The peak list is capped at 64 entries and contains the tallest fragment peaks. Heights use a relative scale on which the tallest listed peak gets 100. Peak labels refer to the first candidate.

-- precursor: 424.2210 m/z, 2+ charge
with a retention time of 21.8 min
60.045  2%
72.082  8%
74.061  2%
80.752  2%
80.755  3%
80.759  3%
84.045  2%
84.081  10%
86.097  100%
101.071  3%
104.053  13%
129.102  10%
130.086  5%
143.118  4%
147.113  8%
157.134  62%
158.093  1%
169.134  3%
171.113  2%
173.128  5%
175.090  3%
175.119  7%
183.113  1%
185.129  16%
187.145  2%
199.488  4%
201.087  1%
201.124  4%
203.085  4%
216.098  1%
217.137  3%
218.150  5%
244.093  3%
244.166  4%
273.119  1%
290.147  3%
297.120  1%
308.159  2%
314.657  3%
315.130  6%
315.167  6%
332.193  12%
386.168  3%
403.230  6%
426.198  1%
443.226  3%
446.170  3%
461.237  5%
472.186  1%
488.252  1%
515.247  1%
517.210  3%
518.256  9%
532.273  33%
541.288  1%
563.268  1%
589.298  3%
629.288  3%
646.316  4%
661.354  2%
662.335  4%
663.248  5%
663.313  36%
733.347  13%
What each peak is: y1 (147.113) | y2 (218.150) | y3 (332.193) | y4 (461.237) | y5 (532.273) | y6 (663.313) | b2 (185.129) | y1-H2O (129.102) | y1-NH3 (130.086) | y2-NH3 (201.124) | y3-NH3 (315.167) | y4-H2O (443.226) | y5-NH3 (515.247) | a2 (157.134) | internal MA-CO (175.090) | internal AE (201.087) | internal MA (203.085) | internal EN-CO (216.098) | internal EN (244.093) | internal AEN-H2O (297.120) | internal AEN (315.130) | internal AENA (386.168) | internal MAEN (446.170) | imm(E-H2O) (84.045) | imm(K-NH3) (84.081) | imm(L/I) (86.097) | imm(M) (104.053)
Hits:
- ALMAENAK (confidence 0.99)
Modifications: none
Molecular formula: C35H62N10O12S
Calculated mass: 846.4269 Da
Precursor mass error: +0.6 ppm
Cleavages seen: 6 of 7
Neutral mass: 846.427 Da
Order not fixed by the main ion series: A1-L2

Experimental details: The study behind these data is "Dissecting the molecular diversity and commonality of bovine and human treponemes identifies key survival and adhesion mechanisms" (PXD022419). The protease here was trypsin. Spectra were acquired on Q Exactive.